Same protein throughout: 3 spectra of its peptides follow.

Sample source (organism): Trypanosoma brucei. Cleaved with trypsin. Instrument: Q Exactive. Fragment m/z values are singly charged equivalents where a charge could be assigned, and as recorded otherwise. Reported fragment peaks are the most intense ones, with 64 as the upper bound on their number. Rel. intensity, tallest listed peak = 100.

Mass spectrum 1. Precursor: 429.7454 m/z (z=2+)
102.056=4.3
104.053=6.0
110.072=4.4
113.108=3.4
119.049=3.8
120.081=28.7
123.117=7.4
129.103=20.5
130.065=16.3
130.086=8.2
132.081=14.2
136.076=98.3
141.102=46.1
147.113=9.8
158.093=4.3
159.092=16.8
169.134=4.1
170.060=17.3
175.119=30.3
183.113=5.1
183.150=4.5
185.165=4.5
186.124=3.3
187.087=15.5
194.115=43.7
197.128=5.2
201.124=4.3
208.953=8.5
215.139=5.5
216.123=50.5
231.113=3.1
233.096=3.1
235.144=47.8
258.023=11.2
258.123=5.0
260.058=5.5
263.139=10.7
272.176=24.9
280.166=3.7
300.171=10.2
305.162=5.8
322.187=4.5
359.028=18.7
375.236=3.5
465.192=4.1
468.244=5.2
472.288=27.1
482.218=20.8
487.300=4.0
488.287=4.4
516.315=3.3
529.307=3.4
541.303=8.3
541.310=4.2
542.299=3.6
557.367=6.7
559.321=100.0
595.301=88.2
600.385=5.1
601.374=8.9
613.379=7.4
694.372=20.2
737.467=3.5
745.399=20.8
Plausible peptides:
- LWSPSLR, probability 98%
Assigned peaks: y1-NH3 at 158.093, immonium W at 159.092, y1 at 175.119, a2 at 272.176, y5++ at 280.166, b2 at 300.171, y3 at 375.236, y4 at 472.288, y5-H2O at 541.310, y5-NH3 at 542.299, y5 at 559.321, y6 at 745.399

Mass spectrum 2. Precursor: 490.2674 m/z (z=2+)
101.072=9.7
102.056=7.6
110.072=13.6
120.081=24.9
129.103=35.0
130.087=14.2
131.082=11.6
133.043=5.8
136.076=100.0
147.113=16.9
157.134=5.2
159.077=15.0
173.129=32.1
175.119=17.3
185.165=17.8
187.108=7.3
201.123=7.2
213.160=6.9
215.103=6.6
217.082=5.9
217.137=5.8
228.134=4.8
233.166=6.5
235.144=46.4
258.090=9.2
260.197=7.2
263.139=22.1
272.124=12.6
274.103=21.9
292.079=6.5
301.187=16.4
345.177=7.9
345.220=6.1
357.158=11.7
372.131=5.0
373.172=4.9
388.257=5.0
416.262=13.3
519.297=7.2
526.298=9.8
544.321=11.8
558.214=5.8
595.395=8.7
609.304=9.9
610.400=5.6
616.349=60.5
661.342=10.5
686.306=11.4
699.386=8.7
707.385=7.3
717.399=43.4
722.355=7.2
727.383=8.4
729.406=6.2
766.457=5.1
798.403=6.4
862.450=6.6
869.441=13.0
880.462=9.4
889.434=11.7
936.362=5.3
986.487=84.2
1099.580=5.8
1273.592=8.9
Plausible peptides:
- VYTPMQLK, probability 99%
Assigned peaks: immonium Q at 101.072, y1-H2O at 129.103, y1-NH3 at 130.087, immonium Y at 136.076, y1 at 147.113, a2 at 235.144, y2 at 260.197, b2 at 263.139, internal PMQ at 357.158, y3 at 388.257, y4 at 519.297, y5 at 616.349, y6-H2O at 699.386, y6 at 717.399, y7-H2O at 862.450, y7 at 880.462

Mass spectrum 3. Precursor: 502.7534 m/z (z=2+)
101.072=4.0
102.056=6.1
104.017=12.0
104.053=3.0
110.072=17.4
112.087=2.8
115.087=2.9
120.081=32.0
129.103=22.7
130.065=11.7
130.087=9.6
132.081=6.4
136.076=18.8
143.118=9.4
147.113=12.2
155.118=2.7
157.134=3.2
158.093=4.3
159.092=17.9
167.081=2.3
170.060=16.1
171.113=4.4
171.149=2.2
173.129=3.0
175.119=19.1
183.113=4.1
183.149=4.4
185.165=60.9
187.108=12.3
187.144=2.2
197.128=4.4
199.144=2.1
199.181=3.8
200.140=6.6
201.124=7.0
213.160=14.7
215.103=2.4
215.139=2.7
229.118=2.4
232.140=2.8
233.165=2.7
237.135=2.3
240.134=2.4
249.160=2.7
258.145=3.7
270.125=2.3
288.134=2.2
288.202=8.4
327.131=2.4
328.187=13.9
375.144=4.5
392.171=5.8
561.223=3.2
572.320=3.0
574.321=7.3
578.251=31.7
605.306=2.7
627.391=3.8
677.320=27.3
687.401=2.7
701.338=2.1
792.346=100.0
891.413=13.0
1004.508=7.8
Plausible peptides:
- LVDVWC(cam)GR, probability 99%
Assigned peaks: immonium R-NH3 at 112.087, y1-NH3 at 158.093, immonium W at 159.092, y1 at 175.119, a2 at 185.165, internal VD-CO at 187.108, b2 at 213.160, internal VD at 215.103, y2 at 232.140, b3 at 328.187, y3-NH3 at 375.144, y3 at 392.171, y4-NH3 at 561.223, y4 at 578.251, y5 at 677.320, y6 at 792.346, y7 at 891.413

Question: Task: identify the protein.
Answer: ubiquitinyl hydrolase 1 (Tb09.211.4910, Q38D19).

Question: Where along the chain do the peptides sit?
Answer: LWSPSLR (93-99), VYTPMQLK (644-651), LVDVWCGR (990-997).

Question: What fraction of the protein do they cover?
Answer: 23/1161 residues (2%).